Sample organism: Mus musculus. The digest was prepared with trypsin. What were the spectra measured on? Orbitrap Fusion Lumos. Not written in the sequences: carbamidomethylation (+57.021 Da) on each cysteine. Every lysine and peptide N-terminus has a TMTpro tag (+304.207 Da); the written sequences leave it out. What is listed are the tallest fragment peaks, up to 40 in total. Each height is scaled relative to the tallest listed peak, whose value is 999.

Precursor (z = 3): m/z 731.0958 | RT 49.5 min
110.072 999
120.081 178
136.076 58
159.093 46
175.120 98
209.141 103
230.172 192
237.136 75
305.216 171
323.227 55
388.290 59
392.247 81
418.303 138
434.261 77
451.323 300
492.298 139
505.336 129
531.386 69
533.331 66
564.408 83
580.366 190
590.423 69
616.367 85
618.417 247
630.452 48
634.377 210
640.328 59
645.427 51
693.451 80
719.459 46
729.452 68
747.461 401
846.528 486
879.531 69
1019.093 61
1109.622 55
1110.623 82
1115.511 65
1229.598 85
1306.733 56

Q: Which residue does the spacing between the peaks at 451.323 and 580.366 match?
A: The difference is 129.043, which corresponds to glutamate (E), residue mass 129.043.

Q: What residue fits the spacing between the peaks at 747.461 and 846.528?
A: The gap amounts to 99.067; the matching residue is valine (V) at residue mass 99.068.

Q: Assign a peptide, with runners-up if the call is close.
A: EVTLVHVTEWIEK, very high, 99%

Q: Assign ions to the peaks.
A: 110.072 = imm(H); 846.528 = b5+; 747.461 = b4+; 451.323 = y1+; 634.377 = b3+; 580.366 = y2+; 305.216 = cleaved tag; 492.298 = b6++; 505.336 = a2+; 209.141 = internal VH-CO; 616.367 = b3-H2O+; 693.451 = y3+; 434.261 = b1+; 237.136 = internal VH; 879.531 = y4+; 729.452 = b4-H2O+; 533.331 = b2+; 1109.622 = y6+; 159.093 = imm(W)

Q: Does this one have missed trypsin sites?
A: No missed cleavages.

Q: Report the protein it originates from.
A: Testis-expressed protein 2 (Tex2, Q6ZPJ0), residues 1069 to 1081.

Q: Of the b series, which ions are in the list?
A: b1, b2, b3, b4, b5 and b6.

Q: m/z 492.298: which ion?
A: The peak at m/z 492.298 is the ion b6++, which here means the first 6 residues (EVTLVH), charge 2+.